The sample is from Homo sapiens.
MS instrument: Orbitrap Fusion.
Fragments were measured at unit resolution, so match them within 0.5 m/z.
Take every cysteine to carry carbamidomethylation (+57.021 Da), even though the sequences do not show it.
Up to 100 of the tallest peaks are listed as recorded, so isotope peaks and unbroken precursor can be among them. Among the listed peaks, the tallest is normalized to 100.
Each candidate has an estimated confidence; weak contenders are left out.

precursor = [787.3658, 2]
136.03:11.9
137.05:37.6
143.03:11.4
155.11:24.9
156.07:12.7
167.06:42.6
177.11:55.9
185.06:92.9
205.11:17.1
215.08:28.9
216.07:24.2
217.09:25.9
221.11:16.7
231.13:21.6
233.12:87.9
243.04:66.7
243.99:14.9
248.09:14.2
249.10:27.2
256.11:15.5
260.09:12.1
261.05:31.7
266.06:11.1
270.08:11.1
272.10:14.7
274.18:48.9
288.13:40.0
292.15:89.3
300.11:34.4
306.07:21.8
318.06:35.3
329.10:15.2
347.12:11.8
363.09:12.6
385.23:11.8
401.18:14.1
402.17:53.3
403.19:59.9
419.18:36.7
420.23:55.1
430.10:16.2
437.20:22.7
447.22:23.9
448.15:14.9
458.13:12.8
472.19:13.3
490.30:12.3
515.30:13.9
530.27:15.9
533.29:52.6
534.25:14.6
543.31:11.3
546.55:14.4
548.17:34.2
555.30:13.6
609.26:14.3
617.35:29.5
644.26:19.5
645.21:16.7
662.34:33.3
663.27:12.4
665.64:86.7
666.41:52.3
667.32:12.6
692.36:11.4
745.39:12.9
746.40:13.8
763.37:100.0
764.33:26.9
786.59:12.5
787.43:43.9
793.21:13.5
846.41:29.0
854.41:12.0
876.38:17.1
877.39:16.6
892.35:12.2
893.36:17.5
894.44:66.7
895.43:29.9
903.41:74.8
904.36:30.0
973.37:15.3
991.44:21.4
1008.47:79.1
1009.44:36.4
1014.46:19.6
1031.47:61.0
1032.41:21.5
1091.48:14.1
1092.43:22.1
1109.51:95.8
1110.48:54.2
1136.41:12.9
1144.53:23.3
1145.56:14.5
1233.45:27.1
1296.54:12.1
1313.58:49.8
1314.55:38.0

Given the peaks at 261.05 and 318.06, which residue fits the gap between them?
The gap is 57.01, which matches glycine (G), residue mass 57.02.

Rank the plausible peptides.
EMGFTNMTEIQHK[Label:13C(6)15N(2)] - near certain, 99%

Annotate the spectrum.
137.05 y1-H2O; 155.11 y1; 233.12 a2; 243.04 b2-H2O; 261.05 b2; 274.18 y2-H2O; 292.15 y2; 300.11 b3-H2O; 318.06 b3; 402.17 y3-H2O; 420.23 y3; 437.20 a4; 447.22 b4-H2O; 515.30 y4-H2O; 533.29 y4; 534.25 y4 isotope; 548.17 b5-H2O; 555.30 y9^2; 662.34 y5; 663.27 y5 isotope; 745.39 y6-H2O; 746.40 y6-NH3; 763.37 y6; 764.33 y6 isotope; 793.21 b7-H2O; 876.38 y7-H2O; 894.44 y7; 895.43 y7 isotope; 991.44 y8-NH3; 1008.47 y8; 1009.44 y8 isotope; 1091.48 y9-H2O; 1109.51 y9; 1110.48 y9 isotope; 1136.41 b10-H2O; 1296.54 y11-NH3; 1313.58 y11; 1314.55 y11 isotope

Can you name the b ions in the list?
b2 and b3.

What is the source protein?
ATP-dependent RNA helicase DDX18 (DDX18, Q9NVP1), residues 196 to 208.